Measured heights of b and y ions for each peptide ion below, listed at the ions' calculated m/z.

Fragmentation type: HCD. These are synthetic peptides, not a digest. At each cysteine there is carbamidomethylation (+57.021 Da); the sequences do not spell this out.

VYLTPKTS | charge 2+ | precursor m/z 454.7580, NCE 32
<pre>
106.050,"20" [y1]
207.098,"30" [y2]
263.139,"370" [b2]
335.193,"160" [y3]
376.223,"20" [b3]
432.245,"999" [y4]
533.293,"350" [y5]
646.377,"160" [y6]
809.440,"110" [y7]
</pre>

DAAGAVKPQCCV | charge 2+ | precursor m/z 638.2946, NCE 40
<pre>
118.086,"60" [y1]
187.071,"999" [b2]
258.108,"230" [b3]
278.117,"290" [y2]
315.130,"340" [b4]
438.148,"370" [y3]
485.235,"30" [b6]
566.206,"40" [y4]
663.259,"509" [y5]
791.354,"180" [y6]
890.422,"40" [y7]
961.459,"20" [y8]
1018.481,"30" [y9]
</pre>

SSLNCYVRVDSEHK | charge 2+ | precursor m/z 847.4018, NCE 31
<pre>
147.113,"200" [y1]
175.071,"80" [b2]
284.172,"769" [y2]
288.155,"40" [b3]
402.198,"80" [b4]
413.214,"30" [y3]
490.735,"30" [b8(2+)]
500.246,"460" [y4]
562.229,"80" [b5]
615.273,"90" [y5]
646.806,"50" [y10(2+)]
703.828,"170" [y11(2+)]
714.342,"50" [y6]
725.292,"20" [b6]
760.370,"480" [y12(2+)]
774.349,"400" [b13(2+)]
803.886,"60" [y13(2+)]
870.443,"140" [y7]
969.511,"100" [y8]
980.462,"120" [b8]
1079.530,"40" [b9]
1132.575,"110" [y9]
1194.557,"679" [b10]
1281.589,"80" [b11]
1292.605,"70" [y10]
1406.648,"90" [y11]
1410.632,"999" [b12]
1547.691,"170" [b13]
</pre>

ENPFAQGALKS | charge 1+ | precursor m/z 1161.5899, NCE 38
<pre>
234.145,"260" [y2]
244.093,"999" [b2]
341.146,"170" [b3]
347.229,"50" [y3]
475.287,"110" [y5]
488.214,"120" [b4]
559.251,"90" [b5]
603.346,"30" [y6]
674.383,"90" [y7]
687.310,"40" [b6]
744.331,"50" [b7]
918.504,"70" [y9]
</pre>

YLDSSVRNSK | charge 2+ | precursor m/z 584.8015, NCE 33
<pre>
147.113,"130" [y1]
234.145,"30" [y2]
277.155,"100" [b2]
389.214,"70" [y7(2+)]
392.182,"60" [b3]
446.728,"120" [y8(2+)]
503.270,"180" [y9(2+)]
504.289,"40" [y4]
603.357,"40" [y5]
690.389,"150" [y6]
777.421,"380" [y7]
821.415,"20" [b7]
892.448,"999" [y8]
1005.532,"190" [y9]
</pre>

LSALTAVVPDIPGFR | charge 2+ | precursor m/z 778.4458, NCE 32
<pre>
175.119,"50" [y1]
201.123,"60" [b2]
272.160,"370" [b3]
385.245,"110" [b4]
401.216,"30" [y7(2+)]
476.262,"280" [y4]
486.292,"40" [b5]
557.329,"110" [b6]
589.346,"869" [y5]
656.398,"80" [b7]
704.373,"40" [y6]
755.466,"20" [b8]
801.425,"999" [y7]
900.494,"549" [y8]
999.562,"400" [y9]
1070.599,"330" [y10]
1171.647,"360" [y11]
1284.731,"30" [y12]
</pre>

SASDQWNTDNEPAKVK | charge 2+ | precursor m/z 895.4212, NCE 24
<pre>
147.113,"221" [y1]
246.108,"46" [b3]
246.181,"314" [y2]
361.135,"70" [b4]
374.276,"163" [y3]
489.194,"337" [b5]
542.366,"999" [y5]
651.328,"81" [y11(2+)]
671.409,"46" [y6]
675.273,"418" [b6]
715.357,"837" [y12(2+)]
772.871,"256" [y13(2+)]
785.452,"720" [y7]
789.316,"186" [b7]
816.387,"929" [y14(2+)]
822.368,"209" [b15(2+)]
890.364,"81" [b8]
900.479,"256" [y8]
1001.526,"418" [y9]
1005.391,"395" [b9]
1115.569,"871" [y10]
1248.476,"337" [b11]
1301.648,"500" [y11]
</pre>

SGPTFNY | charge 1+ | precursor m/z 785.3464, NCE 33
<pre>
182.081,"243" [y1]
242.114,"540" [b3]
296.124,"675" [y2]
343.161,"648" [b4]
443.193,"675" [y3]
490.230,"486" [b5]
604.273,"243" [b6]
641.293,"999" [y5]
</pre>